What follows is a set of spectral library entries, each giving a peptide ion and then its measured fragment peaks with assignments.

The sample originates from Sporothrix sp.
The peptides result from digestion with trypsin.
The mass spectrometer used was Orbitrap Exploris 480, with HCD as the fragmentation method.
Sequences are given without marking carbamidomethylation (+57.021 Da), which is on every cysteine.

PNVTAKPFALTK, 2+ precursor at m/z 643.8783
120.081: 47 imm(F);
129.102: 64 y1-H2O;
130.086: 21 y1-NH3;
136.076: 58;
143.118: 13;
147.113: 41 y1;
155.082: 9;
157.133: 10;
167.081: 13;
169.097: 11;
171.077: 16;
171.113: 9;
173.129: 66;
175.119: 33;
183.149: 11;
184.108: 11 a2;
185.129: 10;
186.123: 18;
187.108: 14;
201.124: 43;
211.145: 10;
212.103: 100 b2;
213.127: 11;
215.102: 11;
215.140: 12;
226.119: 10;
229.156: 12;
230.115: 18;
235.117: 15;
244.130: 12;
248.162: 21 y2;
251.102: 15;
270.145: 28;
284.125: 30;
284.162: 13;
288.157: 26;
302.172: 22;
310.176: 9;
311.173: 28 b3;
314.172: 10;
316.166: 13 PFA internal;
330.129: 18;
369.215: 15;
397.209: 23;
443.742: 23;
496.279: 9;
610.276: 22;
652.371: 11;
676.405: 45 y6;
709.346: 16;
789.435: 10;
804.509: 12 y7;
810.392: 27;
874.425: 9;
875.548: 17 y8;
886.477: 48;
957.461: 10;
959.507: 29;
976.582: 34 y9;
987.505: 19;
1072.494: 12;
1075.652: 12 y10;
1086.598: 11;
1187.503: 13
Probability: 0.99

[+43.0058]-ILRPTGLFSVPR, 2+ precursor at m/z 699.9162
120.081: 60 imm(F);
129.102: 43 a1;
130.065: 8;
130.086: 9;
136.076: 31;
143.118: 9;
147.113: 14;
155.081: 8;
157.096: 18 b1;
157.134: 11;
158.092: 9 y1-NH3;
159.092: 15;
169.134: 11;
171.112: 9;
175.119: 39 y1;
178.053: 55;
183.149: 19;
185.129: 7;
185.164: 12;
197.128: 8;
199.108: 10;
199.180: 12;
201.124: 12;
210.026: 14;
211.144: 19;
212.103: 10;
215.140: 9;
217.134: 10;
219.151: 7;
226.119: 9;
227.102: 16;
227.177: 8;
229.155: 18;
230.110: 8;
235.107: 16;
242.150: 7;
253.167: 10;
255.145: 36 y2-NH3;
270.182: 8 b2;
272.172: 20 y2;
277.182: 7;
280.139: 20;
301.114: 8;
306.144: 10;
372.149: 11;
426.282: 18 b3;
487.281: 10 y9++;
556.818: 9 y10-NH3++;
628.342: 14;
677.916: 8;
678.412: 100;
691.406: 41 prec-NH3++;
794.503: 8 b7;
838.467: 9;
868.530: 11;
869.532: 22;
973.547: 78 y9;
1004.542: 8;
1005.552: 9;
1028.599: 15 b9;
1099.666: 22 a10;
1112.628: 9 y10-NH3;
1127.668: 19 b10;
1225.677: 8
Probability: 0.85

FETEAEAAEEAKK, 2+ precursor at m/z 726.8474
120.081: 62 imm(F);
127.087: 31;
129.102: 100 y1-H2O;
130.086: 18 y1-NH3;
143.081: 22;
143.118: 22;
147.076: 18;
147.113: 31 y1;
155.081: 33;
159.077: 13;
166.053: 16;
169.097: 12;
171.077: 77;
175.120: 29;
185.092: 13;
187.108: 14;
201.087: 13;
203.102: 28;
213.087: 14;
217.118: 19;
226.119: 20;
226.502: 13;
231.097: 20;
240.134: 13;
244.128: 27;
249.123: 55 a2;
268.128: 18;
272.171: 58;
275.206: 14 y2;
277.118: 54 b2;
299.172: 12;
300.156: 30;
314.171: 28;
362.170: 23;
365.185: 12;
466.231: 18;
512.237: 12;
514.237: 46;
529.262: 22 y10-H2O++;
586.284: 13;
599.271: 13;
629.296: 16;
644.301: 12 y12-H2O++;
673.335: 12;
675.366: 17 y6;
698.359: 24;
705.340: 12;
708.329: 21;
709.343: 27;
717.317: 19;
718.331: 23 prec-NH3++;
741.358: 21;
746.402: 26 y7;
811.324: 35;
875.439: 31 y8;
930.426: 30;
946.482: 40 y9;
981.407: 15;
1019.481: 17;
1027.465: 30;
1075.514: 25 y10;
1077.539: 30;
1078.528: 18;
1176.573: 41 y11
Probability: 0.99

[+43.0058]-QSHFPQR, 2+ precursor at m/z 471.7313
120.081: 19 imm(F);
127.087: 13;
129.066: 10;
129.102: 66;
130.050: 11;
130.086: 13;
136.076: 22;
141.102: 8;
143.082: 9;
143.118: 11;
144.077: 12 a1;
145.061: 7;
147.113: 18;
155.081: 13;
155.118: 8;
156.077: 7;
157.133: 8;
158.092: 15 y1-NH3;
159.077: 9;
169.097: 7;
171.077: 13;
172.071: 16 b1;
173.056: 10;
173.092: 8;
173.128: 7;
175.119: 73 y1;
181.061: 9;
198.087: 25;
201.124: 7;
207.114: 12;
225.098: 14 SH internal;
226.119: 11 PQ internal;
244.130: 11;
244.166: 8;
257.139: 10 HF-CO internal;
285.134: 6 HF internal;
303.179: 9 y2;
336.128: 15;
342.684: 26 y5++;
351.140: 19;
371.205: 17;
372.172: 9;
379.135: 19 b3-NH3;
383.204: 11 y3-NH3;
386.199: 13 y6++;
396.163: 8 b3;
400.231: 100 y3;
441.222: 25;
441.718: 22;
450.225: 7;
455.215: 7;
463.218: 14 prec-NH3++;
517.306: 9;
530.281: 8;
547.299: 78 y4;
561.301: 10;
592.313: 10;
632.337: 8;
646.353: 8;
684.366: 23;
745.422: 14;
760.393: 6;
771.390: 31 y6;
814.411: 6
Probability: 0.90